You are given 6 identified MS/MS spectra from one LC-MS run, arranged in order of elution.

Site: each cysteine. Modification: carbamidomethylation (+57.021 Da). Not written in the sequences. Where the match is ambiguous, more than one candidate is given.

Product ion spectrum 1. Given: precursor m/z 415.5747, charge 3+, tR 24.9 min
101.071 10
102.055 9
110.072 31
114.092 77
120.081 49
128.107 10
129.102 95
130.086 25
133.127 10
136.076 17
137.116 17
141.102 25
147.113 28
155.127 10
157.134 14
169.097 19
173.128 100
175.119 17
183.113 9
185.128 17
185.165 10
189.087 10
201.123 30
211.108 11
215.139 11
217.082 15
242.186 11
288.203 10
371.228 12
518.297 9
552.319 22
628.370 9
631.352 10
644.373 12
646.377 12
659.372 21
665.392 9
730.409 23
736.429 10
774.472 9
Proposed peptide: (ac)-VSELKEELKK
Est. probability: 90%
Interpreted peaks: y1 (147.113) | y5 (646.377) | y6 (774.472) | y9^2 (552.319) | y1-18 (129.102) | y1-17 (130.086) | y5-18 (628.370) | b2-18 (211.108) | a1 (114.092) | a2 (201.123) | int(ELK) (371.228) | imm. E (102.055)

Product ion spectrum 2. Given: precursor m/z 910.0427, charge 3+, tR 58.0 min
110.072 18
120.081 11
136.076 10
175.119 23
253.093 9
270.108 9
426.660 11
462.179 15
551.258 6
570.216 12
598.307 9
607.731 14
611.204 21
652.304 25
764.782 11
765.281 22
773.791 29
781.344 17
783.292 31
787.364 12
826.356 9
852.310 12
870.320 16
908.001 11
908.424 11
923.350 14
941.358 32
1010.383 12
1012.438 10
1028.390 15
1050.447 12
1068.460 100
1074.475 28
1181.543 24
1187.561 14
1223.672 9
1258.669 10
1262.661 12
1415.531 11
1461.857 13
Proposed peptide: HDNEDTASASEGSNMIGTEETNFDR with an M+1 precursor
Est. probability: 90%
Interpreted peaks: y1 (175.119) | y4 (551.258) | y5 (652.304) | y6 (781.344) | y9 (1068.460) | y10 (1181.543) | b2 (253.093) | b5 (611.204) | b7 (783.292) | b8 (870.320) | b9 (941.358) | b10 (1028.390) | b12^2 (607.731) | b14 (1415.531) | b15^2 (773.791) | y9-18 (1050.447) | b7-18 (765.281) | b8-18 (852.310) | b8-18^2 (426.660) | b9-18 (923.350) | b9-18^2 (462.179) | b10-18 (1010.383) | b11-18^2 (570.216) | b15-18^2 (764.782) | imm. H (110.072) | imm. F (120.081)

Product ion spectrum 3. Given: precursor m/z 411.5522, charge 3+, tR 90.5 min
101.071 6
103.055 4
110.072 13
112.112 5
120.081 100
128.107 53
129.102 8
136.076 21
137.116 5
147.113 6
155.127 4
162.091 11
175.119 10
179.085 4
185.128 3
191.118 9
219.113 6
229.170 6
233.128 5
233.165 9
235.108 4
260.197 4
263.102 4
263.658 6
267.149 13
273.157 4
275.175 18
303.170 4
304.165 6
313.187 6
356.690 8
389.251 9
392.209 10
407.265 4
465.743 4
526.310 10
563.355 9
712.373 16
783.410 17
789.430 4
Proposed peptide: (ac)-LFFAGEHTIR
Est. probability: 99%
Interpreted peaks: y1 (175.119) | y3 (389.251) | y4 (526.310) | y4^2 (263.658) | y6 (712.373) | y6^2 (356.690) | y7 (783.410) | y7^2 (392.209) | y8^2 (465.743) | b2 (303.170) | a1 (128.107) | a2 (275.175) | int(FA-28) (191.118) | int(FA) (219.113) | imm. H (110.072) | imm. F (120.081)

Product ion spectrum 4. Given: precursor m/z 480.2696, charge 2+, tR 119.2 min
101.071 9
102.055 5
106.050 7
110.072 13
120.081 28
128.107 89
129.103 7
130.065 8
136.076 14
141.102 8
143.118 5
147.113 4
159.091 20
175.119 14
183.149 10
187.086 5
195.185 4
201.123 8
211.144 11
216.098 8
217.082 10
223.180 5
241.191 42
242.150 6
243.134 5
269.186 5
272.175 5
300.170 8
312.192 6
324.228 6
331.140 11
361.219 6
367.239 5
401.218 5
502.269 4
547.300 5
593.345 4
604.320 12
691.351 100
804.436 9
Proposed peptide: (ac)-LISGWVSR
Est. probability: 99%
Interpreted peaks: y1 (175.119) | y3 (361.219) | y4 (547.300) | y5 (604.320) | y6 (691.351) | y7 (804.436) | b2 (269.186) | a1 (128.107) | a2 (241.191) | int(IS) (201.123) | int(SGW) (331.140) | imm. W (159.091)

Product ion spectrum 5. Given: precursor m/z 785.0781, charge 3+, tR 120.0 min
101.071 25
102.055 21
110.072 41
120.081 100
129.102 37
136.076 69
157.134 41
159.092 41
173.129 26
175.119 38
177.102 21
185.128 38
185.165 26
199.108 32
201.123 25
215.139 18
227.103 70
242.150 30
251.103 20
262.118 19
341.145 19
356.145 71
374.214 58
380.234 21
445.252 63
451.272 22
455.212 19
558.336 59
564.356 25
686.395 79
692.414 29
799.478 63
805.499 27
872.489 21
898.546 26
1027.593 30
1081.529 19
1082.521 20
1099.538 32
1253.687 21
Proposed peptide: AIGQTELNASNPEEVLQLAAQR with an M+1 precursor
Est. probability: 90%
Interpreted peaks: y1 (175.119) | y3 (374.214) | y4 (445.252) | y5 (558.336) | y6 (686.395) | y7 (799.478) | y8 (898.546) | y9 (1027.593) | y11 (1253.687) | b2 (185.128) | b3 (242.150) | b11 (1099.538) | b11-18 (1081.529) | b11-17 (1082.521) | a2 (157.134) | int(PE-28) (199.108) | int(PE) (227.103) | int(NPE) (341.145) | int(PEE) (356.145) | int(PEEV) (455.212) | imm. Q (101.071) | imm. E (102.055)

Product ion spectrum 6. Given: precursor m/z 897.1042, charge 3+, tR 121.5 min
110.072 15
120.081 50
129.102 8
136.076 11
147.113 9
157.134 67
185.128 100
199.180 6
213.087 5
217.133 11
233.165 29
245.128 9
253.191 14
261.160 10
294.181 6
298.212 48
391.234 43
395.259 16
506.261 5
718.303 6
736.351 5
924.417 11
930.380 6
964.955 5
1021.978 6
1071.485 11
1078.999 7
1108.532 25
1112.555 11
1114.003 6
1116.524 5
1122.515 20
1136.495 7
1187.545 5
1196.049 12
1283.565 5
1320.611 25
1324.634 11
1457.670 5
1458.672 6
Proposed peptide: ALLFSNNTQELHPDPFQTEDPFK with an M+1 precursor
Est. probability: 90%
Interpreted peaks: y1 (147.113) | y2 (294.181) | y3 (391.234) | y4 (506.261) | y6 (736.351) | y9 (1108.532) | y11 (1320.611) | y12 (1457.670) | y16^2 (964.955) | y17^2 (1021.978) | y18^2 (1078.999) | y19^2 (1122.515) | y20^2 (1196.049) | b2 (185.128) | b3 (298.212) | y1-18 (129.102) | y19-17^2 (1114.003) | y20-17^2 (1187.545) | a2 (157.134) | int(PD) (213.087) | int(PF-28) (217.133) | int(LF-28) (233.165) | int(PF) (245.128) | int(LF) (261.160) | int(PFQTED) (718.303) | imm. H (110.072) | imm. F (120.081) | y12 iso1 (1458.672)

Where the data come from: Source organism: Homo sapiens. The sample: strain: SH-SY5Y; material: cells; genotype: tetracycline-inducible TrkA expression, induced; treatment: NGF, unstimulated control (SILAC mix); method: Q Exactive, triple SILAC labelling; extract: whole proteome, fractionated; silac time points: 0, 24, 48 h; fraction: F3. The protease used was trypsin. Fragmentation | HCD.